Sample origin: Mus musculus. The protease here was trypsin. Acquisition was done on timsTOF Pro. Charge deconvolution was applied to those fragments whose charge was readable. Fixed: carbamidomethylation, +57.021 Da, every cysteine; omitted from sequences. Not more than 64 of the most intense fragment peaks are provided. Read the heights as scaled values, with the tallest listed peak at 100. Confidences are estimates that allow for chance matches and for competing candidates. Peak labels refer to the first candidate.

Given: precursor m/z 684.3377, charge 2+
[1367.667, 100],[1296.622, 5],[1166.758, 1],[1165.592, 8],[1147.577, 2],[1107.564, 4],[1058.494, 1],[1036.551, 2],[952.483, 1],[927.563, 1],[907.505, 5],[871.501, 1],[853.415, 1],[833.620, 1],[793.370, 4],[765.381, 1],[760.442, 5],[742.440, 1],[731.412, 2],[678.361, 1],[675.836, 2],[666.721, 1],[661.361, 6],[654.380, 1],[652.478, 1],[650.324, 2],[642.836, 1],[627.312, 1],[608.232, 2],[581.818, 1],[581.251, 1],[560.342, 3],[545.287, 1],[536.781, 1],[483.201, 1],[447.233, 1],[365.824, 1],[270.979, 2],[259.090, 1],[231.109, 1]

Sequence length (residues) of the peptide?
Peptide length = 10 residues.

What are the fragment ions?
y(3) +HYK at 447.233, y(4) +K(hib) at 661.361, y(5) +V at 760.442, y(6) +F at 907.505, y(7) +E at 1036.551, y(8) +E at 1165.592, y(9) +M at 1296.622, b(5) at 608.232, b(8) +VK(hib)H at 1058.494, y(8)-H2O at 1147.577, precursor-NH3^2 at 675.836, precursor at 1367.667

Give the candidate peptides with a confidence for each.
AMEEFVK(hib)HYK
Match confidence: 90%
Also possible: -

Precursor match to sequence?
Since the calculated m/z is 684.3368, the error works out to +1.3 ppm.

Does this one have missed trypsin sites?
No, none.

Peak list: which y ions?
y3, y4, y5, y6, y7, y8 and y9.